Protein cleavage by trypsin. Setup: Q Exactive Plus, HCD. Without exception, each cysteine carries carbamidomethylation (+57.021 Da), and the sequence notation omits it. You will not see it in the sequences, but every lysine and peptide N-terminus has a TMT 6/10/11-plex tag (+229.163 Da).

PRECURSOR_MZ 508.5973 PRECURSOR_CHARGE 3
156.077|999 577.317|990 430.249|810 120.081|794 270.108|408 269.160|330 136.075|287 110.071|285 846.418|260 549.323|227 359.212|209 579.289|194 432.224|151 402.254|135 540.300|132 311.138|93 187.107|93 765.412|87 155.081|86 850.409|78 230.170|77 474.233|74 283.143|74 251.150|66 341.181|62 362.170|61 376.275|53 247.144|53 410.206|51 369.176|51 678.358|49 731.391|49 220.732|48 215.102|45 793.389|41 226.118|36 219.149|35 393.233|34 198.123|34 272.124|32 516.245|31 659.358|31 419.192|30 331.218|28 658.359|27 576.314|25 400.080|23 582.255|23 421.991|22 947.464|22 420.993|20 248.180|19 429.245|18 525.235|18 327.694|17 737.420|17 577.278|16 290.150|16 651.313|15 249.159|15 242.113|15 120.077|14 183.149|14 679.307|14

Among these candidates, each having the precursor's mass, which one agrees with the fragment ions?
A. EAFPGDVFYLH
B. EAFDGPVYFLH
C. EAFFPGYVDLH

Option A. Matched b and y ion counts: 15 for A, 11 for B and 7 for C.

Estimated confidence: near certain, 99%
Fragment annotation:
mz,ion
110.071,imm. H
120.081,imm. F
136.075,imm. Y
155.081,internal PG
156.077,y1
187.107,internal DV-CO
215.102,internal DV
219.149,internal VF-CO
230.170,cleaved tag
247.144,internal VF
251.150,y2-H2O
269.160,y2
270.108,internal PGD
272.124,internal GDV
283.143,internal FY-CO
290.150,y4 2+
311.138,internal FY
331.218,a1
359.212,b1
362.170,internal DVF
369.176,internal PGDV
402.254,a2
410.206,internal VFY
419.192,internal GDVF
430.249,b2
432.224,y3
474.233,y8 2+
516.245,internal PGDVF
525.235,internal DVFY
549.323,a3
577.317,b3
579.289,y4
678.358,y5
679.307,internal PGDVFY
731.391,b5
793.389,y6
846.418,b6
850.409,y7
947.464,y8